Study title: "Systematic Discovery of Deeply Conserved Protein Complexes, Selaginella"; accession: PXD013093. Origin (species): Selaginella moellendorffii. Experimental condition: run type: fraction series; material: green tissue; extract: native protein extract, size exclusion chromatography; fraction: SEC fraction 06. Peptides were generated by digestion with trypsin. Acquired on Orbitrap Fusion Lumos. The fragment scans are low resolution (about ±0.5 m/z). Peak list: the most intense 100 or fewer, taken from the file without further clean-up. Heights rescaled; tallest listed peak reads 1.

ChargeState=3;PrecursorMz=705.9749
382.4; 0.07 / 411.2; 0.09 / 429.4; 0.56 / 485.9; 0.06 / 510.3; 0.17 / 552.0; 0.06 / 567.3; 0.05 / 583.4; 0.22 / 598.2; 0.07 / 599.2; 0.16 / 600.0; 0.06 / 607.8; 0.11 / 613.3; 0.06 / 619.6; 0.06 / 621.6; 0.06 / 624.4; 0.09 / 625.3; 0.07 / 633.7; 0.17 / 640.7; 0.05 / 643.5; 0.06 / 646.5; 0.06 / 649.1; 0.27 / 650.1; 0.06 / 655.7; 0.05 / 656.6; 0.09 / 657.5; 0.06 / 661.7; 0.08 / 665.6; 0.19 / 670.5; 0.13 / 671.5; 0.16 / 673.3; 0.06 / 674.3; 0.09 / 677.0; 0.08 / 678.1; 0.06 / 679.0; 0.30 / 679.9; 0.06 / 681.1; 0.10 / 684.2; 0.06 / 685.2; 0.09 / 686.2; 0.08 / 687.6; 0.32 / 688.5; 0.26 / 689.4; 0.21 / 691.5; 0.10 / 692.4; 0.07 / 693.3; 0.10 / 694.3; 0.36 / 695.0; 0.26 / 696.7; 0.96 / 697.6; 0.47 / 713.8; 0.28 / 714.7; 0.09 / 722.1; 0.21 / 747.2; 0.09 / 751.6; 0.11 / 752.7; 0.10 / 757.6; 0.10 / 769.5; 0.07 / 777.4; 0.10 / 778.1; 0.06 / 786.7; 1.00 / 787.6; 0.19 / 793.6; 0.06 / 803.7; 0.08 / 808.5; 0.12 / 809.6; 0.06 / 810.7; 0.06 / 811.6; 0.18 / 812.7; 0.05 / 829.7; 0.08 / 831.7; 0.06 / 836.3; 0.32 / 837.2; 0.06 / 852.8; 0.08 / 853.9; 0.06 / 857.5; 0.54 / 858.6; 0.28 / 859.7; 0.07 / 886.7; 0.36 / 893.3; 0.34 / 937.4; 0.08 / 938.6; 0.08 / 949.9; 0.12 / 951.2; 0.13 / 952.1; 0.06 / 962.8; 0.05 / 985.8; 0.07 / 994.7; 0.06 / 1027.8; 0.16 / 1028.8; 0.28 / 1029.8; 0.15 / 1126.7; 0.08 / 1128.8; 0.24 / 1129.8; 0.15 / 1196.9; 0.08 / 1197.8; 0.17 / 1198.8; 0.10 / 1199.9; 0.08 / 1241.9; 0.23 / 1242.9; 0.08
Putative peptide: QSETVELDDEIPM[Oxidation]GDEHR
Reliability: 99%
Chemical formula: C85H134N24O37S
Calculated monoisotopic mass: 2114.9062 Da
Intensity explained: 28%
Backbone bonds with an ion: 11 of 17
Protein match: 26S proteasome non-ATPase regulatory subunit 2 homolog (SELMODRAFT_271706, D8SM49)
Residues: 289-306
Species: Selaginella moellendorffii
Precursor neutral mass: 2114.903 Da
Residues whose order the peaks leave open: D9-I11, G14-R18
Fragment annotation: y13²⁺ = 786.7 | y7²⁺ = 429.4 | y7 = 857.5 | y15²⁺ = 886.7 | y14²⁺ = 836.3 | b12²⁺ = 679.0 | y7 13C = 858.6 | y12²⁺ = 722.1 | y11²⁺ = 665.6 | y16²⁺ = 951.2 | y10²⁺ = 607.8 | b6 = 674.3 | y17²⁺ = 994.7 | y5 = 613.3